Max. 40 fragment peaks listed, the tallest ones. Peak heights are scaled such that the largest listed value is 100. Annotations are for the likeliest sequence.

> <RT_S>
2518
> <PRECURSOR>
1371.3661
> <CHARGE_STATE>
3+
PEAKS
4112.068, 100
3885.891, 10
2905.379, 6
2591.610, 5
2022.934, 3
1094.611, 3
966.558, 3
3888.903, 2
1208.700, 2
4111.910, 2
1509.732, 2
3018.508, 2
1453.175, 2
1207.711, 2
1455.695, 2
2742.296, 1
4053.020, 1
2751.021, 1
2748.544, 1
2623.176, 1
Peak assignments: y(16) at 2022.93; y(25) at 2905.38; y(25)++ at 1453.18; y(26) at 3018.51; y(26)++ at 1509.73; y(34) at 3885.89; b(9) at 966.56; b(10) at 1094.61; b(11) at 1207.71; precursor at 4112.07
Possible identities:
1) IIPTLEEGLQLPSPTATSQLPLESDAVEC(cam)LNYQH(cam)YK (0.20)
2) IIPTLEEGLQLPSPTATSQLPLESDAVE(cam)C(cam)LNYQHYK (0.05)
3) IIPTLEEGLQLPSPTATSQLPLE(cam)SDAVEC(cam)LNYQHYK (0.05)
Same sequence; the site is what is uncertain.
Observed mass: 4111.076 Da

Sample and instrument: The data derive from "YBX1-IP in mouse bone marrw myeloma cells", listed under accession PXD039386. This sample is of Mus musculus origin. Sample details: material: bone marrow myeloma cells; treatment: immunoprecipitation with anti-YBX1 antibody; extract: YBX1 immunoprecipitate, in-gel trypsin digest. Protein digestion was performed with trypsin. Peptides were fragmented with CID and the spectra were recorded on Q Exactive HF.